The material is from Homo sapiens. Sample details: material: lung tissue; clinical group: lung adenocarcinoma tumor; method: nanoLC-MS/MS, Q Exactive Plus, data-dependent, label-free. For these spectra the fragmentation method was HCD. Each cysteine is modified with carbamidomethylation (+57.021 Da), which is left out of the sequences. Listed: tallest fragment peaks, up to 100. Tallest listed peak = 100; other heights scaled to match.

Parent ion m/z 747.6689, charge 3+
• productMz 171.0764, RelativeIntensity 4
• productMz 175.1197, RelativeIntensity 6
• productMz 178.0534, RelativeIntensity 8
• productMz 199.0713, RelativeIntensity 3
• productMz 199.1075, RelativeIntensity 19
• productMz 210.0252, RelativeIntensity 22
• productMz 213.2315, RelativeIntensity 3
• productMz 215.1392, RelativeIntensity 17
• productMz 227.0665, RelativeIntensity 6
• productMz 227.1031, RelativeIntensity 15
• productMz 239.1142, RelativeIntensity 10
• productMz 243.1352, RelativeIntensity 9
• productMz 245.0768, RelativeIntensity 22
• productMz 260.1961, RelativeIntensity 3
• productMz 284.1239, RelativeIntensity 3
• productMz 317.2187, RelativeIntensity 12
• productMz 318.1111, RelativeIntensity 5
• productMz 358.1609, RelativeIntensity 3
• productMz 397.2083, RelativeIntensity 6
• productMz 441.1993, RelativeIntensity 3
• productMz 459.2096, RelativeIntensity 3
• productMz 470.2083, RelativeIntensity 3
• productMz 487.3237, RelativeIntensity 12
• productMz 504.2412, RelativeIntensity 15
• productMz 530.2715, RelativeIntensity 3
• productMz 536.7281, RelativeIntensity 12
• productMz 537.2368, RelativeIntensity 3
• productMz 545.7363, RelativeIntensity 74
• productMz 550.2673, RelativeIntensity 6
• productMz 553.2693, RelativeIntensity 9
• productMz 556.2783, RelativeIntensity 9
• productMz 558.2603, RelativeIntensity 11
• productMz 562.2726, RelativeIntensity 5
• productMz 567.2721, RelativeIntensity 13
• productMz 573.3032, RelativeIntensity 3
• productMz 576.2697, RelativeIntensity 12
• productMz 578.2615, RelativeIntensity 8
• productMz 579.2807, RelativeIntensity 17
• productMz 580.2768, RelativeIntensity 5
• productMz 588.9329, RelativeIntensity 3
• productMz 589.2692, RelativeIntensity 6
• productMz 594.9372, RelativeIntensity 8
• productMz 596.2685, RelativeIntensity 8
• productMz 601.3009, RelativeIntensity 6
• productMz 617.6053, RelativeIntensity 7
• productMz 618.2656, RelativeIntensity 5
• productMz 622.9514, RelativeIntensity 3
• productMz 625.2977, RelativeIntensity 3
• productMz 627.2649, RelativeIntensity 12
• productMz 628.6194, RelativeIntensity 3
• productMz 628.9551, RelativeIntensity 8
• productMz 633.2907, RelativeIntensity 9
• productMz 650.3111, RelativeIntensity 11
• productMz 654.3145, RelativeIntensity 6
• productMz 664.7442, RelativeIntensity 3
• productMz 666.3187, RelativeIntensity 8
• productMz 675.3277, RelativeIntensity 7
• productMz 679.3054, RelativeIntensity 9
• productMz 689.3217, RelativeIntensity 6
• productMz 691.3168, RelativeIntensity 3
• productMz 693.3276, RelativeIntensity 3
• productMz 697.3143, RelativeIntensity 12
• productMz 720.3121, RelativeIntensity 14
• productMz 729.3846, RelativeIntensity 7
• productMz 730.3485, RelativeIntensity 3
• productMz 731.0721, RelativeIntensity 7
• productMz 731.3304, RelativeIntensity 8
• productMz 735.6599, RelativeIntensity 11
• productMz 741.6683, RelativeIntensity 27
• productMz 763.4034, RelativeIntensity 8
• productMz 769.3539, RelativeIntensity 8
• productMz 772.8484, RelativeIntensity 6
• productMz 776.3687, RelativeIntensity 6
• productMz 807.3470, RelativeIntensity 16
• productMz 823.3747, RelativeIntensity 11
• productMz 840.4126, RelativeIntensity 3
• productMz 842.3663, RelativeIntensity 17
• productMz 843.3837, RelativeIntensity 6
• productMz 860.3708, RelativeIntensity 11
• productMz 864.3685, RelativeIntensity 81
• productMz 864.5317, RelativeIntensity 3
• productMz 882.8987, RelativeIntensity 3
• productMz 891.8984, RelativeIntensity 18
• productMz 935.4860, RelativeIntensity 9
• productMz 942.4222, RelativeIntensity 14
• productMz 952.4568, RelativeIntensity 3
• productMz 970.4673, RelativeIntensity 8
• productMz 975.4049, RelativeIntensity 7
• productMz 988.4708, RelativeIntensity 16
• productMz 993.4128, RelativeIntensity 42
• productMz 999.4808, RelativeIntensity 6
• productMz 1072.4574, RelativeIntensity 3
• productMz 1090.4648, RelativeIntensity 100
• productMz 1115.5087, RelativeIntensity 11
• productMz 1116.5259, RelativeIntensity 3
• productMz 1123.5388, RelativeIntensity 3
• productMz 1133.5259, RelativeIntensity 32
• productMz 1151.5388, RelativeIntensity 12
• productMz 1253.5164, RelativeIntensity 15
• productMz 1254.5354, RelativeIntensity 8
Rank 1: EDITHTYKYPEGSSEEREA
Confidence in the match: very strong
Modifications: none | Formula: C95H141N25O38 | Calculated monoisotopic mass: 2239.9869 Da | Share of listed intensity explained: 69% | Protein's organism: Homo sapiens | Measured neutral mass: 2239.985 Da | Stretches of unproven order: E1-D2, E16-A19
Peaks accounted for:
int(PE-CO)	199.1075
int(IT)	215.1392
b_2-H2O	227.0665
int(PE)	227.1031
int(TH)	239.1142
b_2	245.0768
int(PEG)	284.1239
b_3	358.1609
b_4-H2O	441.1993
b_4	459.2096
y_4	504.2412
int(HTYK)	530.2715
y_10-H2O²⁺	536.7281
y_10²⁺	545.7363
int(TYKY)	556.2783
b_9-H2O²⁺	567.2721
b_9²⁺	576.2697
b_5-H2O	578.2615
b_5	596.2685
y_11-H2O²⁺	618.2656
y_11²⁺	627.2649
y_16³⁺	628.6194
y_5	633.2907
b_6-H2O	679.3054
b_11²⁺	689.3217
y_12²⁺	691.3168
b_6	697.3143
y_6	720.3121
parent-H2O³⁺	741.6683
y_13²⁺	772.8484
y_7	807.3470
y_14²⁺	823.3747
b_7-H2O	842.3663
b_7	860.3708
y_8	864.3685
y_15-H2O²⁺	882.8987
y_15²⁺	891.8984
y_16²⁺	942.4222
b_8-H2O	970.4673
y_9-H2O	975.4049
b_8	988.4708
y_9	993.4128
y_10-H2O	1072.4574
y_10	1090.4648
a_9	1123.5388
b_9-H2O	1133.5259
b_9	1151.5388
y_11	1253.5164